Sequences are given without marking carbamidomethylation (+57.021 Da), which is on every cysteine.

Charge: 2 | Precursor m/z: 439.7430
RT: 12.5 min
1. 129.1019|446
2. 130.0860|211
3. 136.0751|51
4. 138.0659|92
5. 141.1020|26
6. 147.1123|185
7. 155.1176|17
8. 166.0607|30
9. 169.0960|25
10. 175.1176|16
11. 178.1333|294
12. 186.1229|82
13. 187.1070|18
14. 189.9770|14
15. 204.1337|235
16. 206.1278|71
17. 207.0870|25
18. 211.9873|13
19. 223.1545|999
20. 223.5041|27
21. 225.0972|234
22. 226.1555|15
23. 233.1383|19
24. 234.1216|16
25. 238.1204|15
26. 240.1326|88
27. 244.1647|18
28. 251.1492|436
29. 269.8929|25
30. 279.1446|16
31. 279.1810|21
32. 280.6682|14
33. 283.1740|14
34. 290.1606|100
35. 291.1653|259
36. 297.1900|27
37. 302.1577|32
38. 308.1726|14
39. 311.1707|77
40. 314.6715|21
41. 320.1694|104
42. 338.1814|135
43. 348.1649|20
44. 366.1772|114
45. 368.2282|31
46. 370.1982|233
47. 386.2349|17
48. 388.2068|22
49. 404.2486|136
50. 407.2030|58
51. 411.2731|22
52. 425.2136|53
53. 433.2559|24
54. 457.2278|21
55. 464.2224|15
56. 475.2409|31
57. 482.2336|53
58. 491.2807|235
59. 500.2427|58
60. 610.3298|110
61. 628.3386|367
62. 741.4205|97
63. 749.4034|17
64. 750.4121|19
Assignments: y1-H2O = 129.1019, y1-NH3 = 130.0860, y1 = 147.1123, y2-H2O = 186.1229, y2-NH3 = 187.1070, y2 = 204.1337, internal HS-H2O = 207.0870, a2 = 223.1545, internal HS = 225.0972, b2-H2O = 233.1383, b4++ = 238.1204, b2 = 251.1492, y3 = 291.1653, y6++ = 314.6715, b6++ = 338.1814, b3-H2O = 370.1982, y4-H2O = 386.2349, b3 = 388.2068, y4 = 404.2486, internal HSLS = 425.2136, b4-H2O = 457.2278, b4 = 475.2409, y5 = 491.2807, y6-H2O = 610.3298, y6 = 628.3386, y7 = 741.4205
Sequence: HIHSLSGK - secure, 99%
PTMs: none
Chemical formula: C38H63N13O11
Matched intensity: 73%
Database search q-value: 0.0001
Source protein: Endoplasmic reticulum mannosyl-oligosaccharide 1,2-alpha-mannosidase (Man1b1, A2AJ15)
Taxon: Mus musculus

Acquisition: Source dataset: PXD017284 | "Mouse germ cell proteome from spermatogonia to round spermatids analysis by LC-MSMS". Sample from Mus musculus. Sample conditions: material: male germ cells; fraction: fraction 3. Proteins were subjected to digestion with trypsin. Peptides were fragmented with HCD and the spectra were recorded on Q Exactive HF.